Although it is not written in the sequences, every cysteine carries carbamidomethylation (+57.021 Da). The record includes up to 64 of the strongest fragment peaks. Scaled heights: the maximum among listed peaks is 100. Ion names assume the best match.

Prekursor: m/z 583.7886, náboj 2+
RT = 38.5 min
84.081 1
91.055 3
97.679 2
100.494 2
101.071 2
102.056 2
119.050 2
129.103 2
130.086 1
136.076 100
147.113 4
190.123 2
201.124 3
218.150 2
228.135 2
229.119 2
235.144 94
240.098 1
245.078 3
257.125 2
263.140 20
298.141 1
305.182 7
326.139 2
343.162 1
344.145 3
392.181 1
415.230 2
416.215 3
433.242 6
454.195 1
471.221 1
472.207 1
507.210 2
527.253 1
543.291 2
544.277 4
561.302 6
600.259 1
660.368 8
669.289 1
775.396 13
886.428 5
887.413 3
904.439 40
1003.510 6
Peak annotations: 84.081 imm K-NH3; 101.071 imm Q; 102.056 imm E; 129.103 y1-H2O; 130.086 y1-NH3; 136.076 imm Y; 147.113 y1; 201.124 y2-NH3; 218.150 y2; 228.135 int. VQ; 229.119 int. VE; 235.144 a2; 245.078 int. ED; 257.125 int. QQ; 263.140 b2; 305.182 y3; 343.162 int. DVQ; 344.145 int. VED; 392.181 b3; 415.230 y4-H2O; 416.215 y4-NH3; 433.242 y4; 471.221 int. DVQQ; 472.207 int. EDVQ; 507.210 b4; 543.291 y5-H2O; 544.277 y5-NH3; 561.302 y5; 660.368 y6; 775.396 y7; 886.428 y8-H2O; 887.413 y8-NH3; 904.439 y8; 1003.510 y9
First choice: YVEDVQQSAK 0.99
Mods: none
Formula: C50H79N13O19
Backbone bonds with an ion: 9 of 9
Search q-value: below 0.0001
Source protein: DUF4460 domain-containing protein (LtaPh_2619800, A0A640KJ79)
Protein positions: 529-538
Organism: Leishmania tarentolae
Order taken from the database: none

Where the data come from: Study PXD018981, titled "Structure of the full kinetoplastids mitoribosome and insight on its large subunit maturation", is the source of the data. The study's record names Leishmania tarentolae and Trypanosoma cruzi cruzi. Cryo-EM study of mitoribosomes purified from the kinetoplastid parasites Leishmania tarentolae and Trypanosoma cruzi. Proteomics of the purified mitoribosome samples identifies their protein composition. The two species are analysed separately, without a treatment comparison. The sample was digested using trypsin. The mass spectrometer used was Q Exactive, with HCD as the fragmentation method.